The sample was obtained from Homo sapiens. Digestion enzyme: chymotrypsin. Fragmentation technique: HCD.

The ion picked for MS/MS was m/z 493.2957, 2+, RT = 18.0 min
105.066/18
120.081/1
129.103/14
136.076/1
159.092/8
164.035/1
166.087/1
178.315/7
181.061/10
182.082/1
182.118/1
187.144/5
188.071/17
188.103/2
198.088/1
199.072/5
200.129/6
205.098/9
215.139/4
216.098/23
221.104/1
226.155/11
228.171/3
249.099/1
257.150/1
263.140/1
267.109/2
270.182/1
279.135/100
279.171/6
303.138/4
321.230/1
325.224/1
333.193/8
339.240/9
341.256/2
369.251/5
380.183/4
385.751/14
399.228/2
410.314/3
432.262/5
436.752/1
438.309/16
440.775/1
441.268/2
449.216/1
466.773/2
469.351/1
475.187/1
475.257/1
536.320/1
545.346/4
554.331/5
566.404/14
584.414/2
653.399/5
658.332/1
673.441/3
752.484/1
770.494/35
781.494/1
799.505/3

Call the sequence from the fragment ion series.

Charge 2+ and m/z 493.2957 put the neutral mass of the precursor at 984.577 Da.

y series (read from the C-terminus; start 19.018, water plus a proton):
y1 205.098: +186.080 = W
y2 333.193: +128.095 = K
y3 432.262: +99.069 = V
y4 545.346: +113.084 = L/I
y5 673.441: +128.095 = K
y6 770.494: +97.053 = P
Step from the last y ion to MH+: 215.09 = possibly N + T, or Q + S

b series, reading in from the N-terminus, initial value a proton (1.007):
b2 216.098: +215.091 = possibly N + T, or Q + S
b(n) 554.331: +338.233 = a gap that this step does not resolve
b(n) 653.399: +99.068 = V
b(n) 781.494: +128.095 = K
Subtracting water and the last b ion from MH+: 186.08 = W

What the steps support is [gap 215.091]PKLVKW; they leave the rest open. I and L are not distinguished.

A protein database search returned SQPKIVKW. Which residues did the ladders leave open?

215.091 Da is SQ, whose residues add up to 215.091.
Total: 984.576 Da calculated, 984.577 Da from the precursor.

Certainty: 99%
Identified fragments: imm W = 159.092, a2 = 188.103, b2-18 = 198.088, b2-17 = 199.072, y1 = 205.098, b2 = 216.098, y2 = 333.193, int. PKI = 339.240, int. KIV = 341.256, y6(2+) = 385.751, y3 = 432.262, int. PKIV = 438.309, y7-17(2+) = 441.268, int. KIVK = 469.351, b5-18 = 536.320, y4 = 545.346, b5 = 554.331, int. PKIVK = 566.404, b6 = 653.399, y5 = 673.441, y6 = 770.494, b7 = 781.494